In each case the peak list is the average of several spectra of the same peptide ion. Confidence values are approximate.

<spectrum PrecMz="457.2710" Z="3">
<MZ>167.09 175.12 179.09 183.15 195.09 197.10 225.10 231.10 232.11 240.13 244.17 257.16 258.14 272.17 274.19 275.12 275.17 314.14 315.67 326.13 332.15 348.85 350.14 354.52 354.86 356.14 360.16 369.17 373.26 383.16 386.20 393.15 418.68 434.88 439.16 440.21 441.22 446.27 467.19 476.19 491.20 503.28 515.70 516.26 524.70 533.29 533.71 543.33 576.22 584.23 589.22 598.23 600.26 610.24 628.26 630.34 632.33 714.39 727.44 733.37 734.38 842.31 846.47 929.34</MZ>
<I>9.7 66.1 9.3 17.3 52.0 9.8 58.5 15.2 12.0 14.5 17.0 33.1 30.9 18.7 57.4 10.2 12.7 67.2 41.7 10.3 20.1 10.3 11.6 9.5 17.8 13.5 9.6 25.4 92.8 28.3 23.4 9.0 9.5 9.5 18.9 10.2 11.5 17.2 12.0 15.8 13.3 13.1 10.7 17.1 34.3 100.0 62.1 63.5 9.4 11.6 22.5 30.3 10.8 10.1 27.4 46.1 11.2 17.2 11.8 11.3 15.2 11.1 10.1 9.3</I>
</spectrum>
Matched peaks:
y1 +R	175.12
y4 +GTI	446.27
y5 +P	543.33
y5^2	272.17
y7 +AI	727.44
b7	714.39
b11-NH3^2	533.29
Top candidate: ALQAMKAIPGTIR
How sure: 90%
Intensity explained: 19%
Bond coverage: 5 of 12
Protein match: D-3-phosphoglycerate dehydrogenase (serA, P0A9T0)
Position in protein: 393-405
Species: Escherichia coli
Residues the ladder does not order: A1-K6, G10-I12

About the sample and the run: The sample analysed here came from Escherichia coli. Ion dissociation was performed by HCD.